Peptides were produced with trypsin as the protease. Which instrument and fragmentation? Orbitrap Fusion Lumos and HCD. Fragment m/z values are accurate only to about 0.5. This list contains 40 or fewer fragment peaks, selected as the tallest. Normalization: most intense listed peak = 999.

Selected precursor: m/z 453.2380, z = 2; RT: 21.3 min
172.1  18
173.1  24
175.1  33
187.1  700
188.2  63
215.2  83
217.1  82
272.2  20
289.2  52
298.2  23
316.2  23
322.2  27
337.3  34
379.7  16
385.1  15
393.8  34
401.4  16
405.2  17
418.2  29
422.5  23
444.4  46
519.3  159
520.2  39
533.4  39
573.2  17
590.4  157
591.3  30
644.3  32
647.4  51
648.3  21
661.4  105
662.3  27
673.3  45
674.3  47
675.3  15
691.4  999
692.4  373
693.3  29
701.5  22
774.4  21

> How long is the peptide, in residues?
The peptide is 8 residues long.

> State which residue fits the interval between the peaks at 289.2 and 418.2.
gap=129.0; residue=glutamate (E); residue mass=129.0

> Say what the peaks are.
175.1 y1 | 187.1 a2 | 215.2 b2 | 272.2 y2-17 | 289.2 y2 | 298.2 b3-18 | 316.2 b3 | 418.2 y3 | 444.4 p-18^2 | 519.3 y4 | 520.2 y4 M+1 | 590.4 y5 | 591.3 y5 M+1 | 673.3 y6-18 | 674.3 y6-17 | 675.3 y6-17 M+1 | 691.4 y6 | 692.4 y6 M+1

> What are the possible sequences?
TITATENR (99%)

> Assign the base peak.
What appears at m/z 691.4 is y6, namely the last 6 residues (TATENR), charge 1+.

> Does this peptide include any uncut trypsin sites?
Zero missed sites.

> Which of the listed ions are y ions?
y1, y2, y3, y4, y5 and y6.

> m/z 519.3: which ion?
The signal at m/z 519.3 is annotated y4: the last 4 residues (TENR), charge 1+.